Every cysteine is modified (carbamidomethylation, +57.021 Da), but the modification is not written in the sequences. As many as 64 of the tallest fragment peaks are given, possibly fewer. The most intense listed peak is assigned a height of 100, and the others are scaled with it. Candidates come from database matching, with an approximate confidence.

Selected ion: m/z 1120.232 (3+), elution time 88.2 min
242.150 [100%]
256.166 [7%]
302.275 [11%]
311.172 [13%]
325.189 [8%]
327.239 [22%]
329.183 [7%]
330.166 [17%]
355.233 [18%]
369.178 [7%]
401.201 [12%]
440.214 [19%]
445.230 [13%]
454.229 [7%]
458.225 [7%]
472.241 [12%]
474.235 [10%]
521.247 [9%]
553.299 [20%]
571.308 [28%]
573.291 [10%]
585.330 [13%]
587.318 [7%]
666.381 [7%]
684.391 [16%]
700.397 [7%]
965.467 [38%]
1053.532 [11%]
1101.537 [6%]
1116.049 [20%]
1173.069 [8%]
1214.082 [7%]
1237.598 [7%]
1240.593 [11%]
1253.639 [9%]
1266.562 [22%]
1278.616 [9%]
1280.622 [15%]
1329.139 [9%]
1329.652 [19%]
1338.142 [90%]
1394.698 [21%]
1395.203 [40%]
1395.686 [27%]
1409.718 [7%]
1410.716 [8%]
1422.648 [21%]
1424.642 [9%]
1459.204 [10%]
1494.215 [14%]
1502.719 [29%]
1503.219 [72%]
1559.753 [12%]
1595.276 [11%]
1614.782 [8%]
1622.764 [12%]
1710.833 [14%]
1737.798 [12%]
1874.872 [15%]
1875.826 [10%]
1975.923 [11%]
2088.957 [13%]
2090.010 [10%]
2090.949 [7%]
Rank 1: VAALSELPVNYILTHDSIGVGEDGPTHQPVET
Match probability: 0.99
Modified residues: none | Elemental formula: C148H232N38O51 | Calculated monoisotopic mass: 3357.6729 Da | Protein: transketolase (Esi_0002_0327, D7FQF5) | Protein positions: 514-545 | Observed mass: 3357.674 Da | Termini: one end was not made by the enzyme | Order not shown by the fragments: V1-A3, P8-Y11, S17-I18, G19-V20, G21-D23, G24-H27, P29-T32
Identified fragments:
242.150 [100%] = b3
256.166 [7%] = internal-AAL
302.275 [11%] = unknown
311.172 [13%] = internal-PVN
325.189 [8%] = internal-QPV
327.239 [22%] = a4
329.183 [7%] = unknown
330.166 [17%] = y3-18
355.233 [18%] = b4
369.178 [7%] = unknown
401.201 [12%] = internal-ALSE
440.214 [19%] = unknown
445.230 [13%] = y4
454.229 [7%] = internal-QPVE
458.225 [7%] = unknown
472.241 [12%] = unknown
474.235 [10%] = y9-18^2
521.247 [9%] = unknown
553.299 [20%] = b6-18
571.308 [28%] = b6
573.291 [10%] = y5
585.330 [13%] = unknown
587.318 [7%] = internal-PVNYI
666.381 [7%] = b7-18
684.391 [16%] = b7
700.397 [7%] = unknown
965.467 [38%] = y9
1053.532 [11%] = unknown
1101.537 [6%] = y21^2
1116.049 [20%] = unknown
1173.069 [8%] = unknown
1214.082 [7%] = unknown
1237.598 [7%] = unknown
1240.593 [11%] = unknown
1253.639 [9%] = unknown
1266.562 [22%] = y12
1278.616 [9%] = unknown
1280.622 [15%] = y24-18^2
1329.139 [9%] = y25-18^2
1329.652 [19%] = y25-17^2
1338.142 [90%] = y25^2
1394.698 [21%] = y26^2
1395.203 [40%] = y26^2+i
1395.686 [27%] = unknown
1409.718 [7%] = unknown
1410.716 [8%] = unknown
1422.648 [21%] = y14
1424.642 [9%] = unknown
1459.204 [10%] = y27^2
1494.215 [14%] = y28-17^2
1502.719 [29%] = y28^2
1503.219 [72%] = y28^2+i
1559.753 [12%] = unknown
1595.276 [11%] = unknown
1614.782 [8%] = unknown
1622.764 [12%] = y16
1710.833 [14%] = unknown
1737.798 [12%] = y17
1874.872 [15%] = y18
1875.826 [10%] = unknown
1975.923 [11%] = y19
2088.957 [13%] = y20
2090.010 [10%] = unknown
2090.949 [7%] = unknown

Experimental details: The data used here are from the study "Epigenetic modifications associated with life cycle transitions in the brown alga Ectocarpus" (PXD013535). The sample was taken from Ectocarpus siliculosus. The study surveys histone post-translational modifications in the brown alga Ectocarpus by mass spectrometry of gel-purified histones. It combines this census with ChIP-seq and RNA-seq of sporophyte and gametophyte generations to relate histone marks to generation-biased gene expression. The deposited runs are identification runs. The digest was prepared with trypsin. The instrument was Q Exactive HF-X, and the fragmentation method was HCD.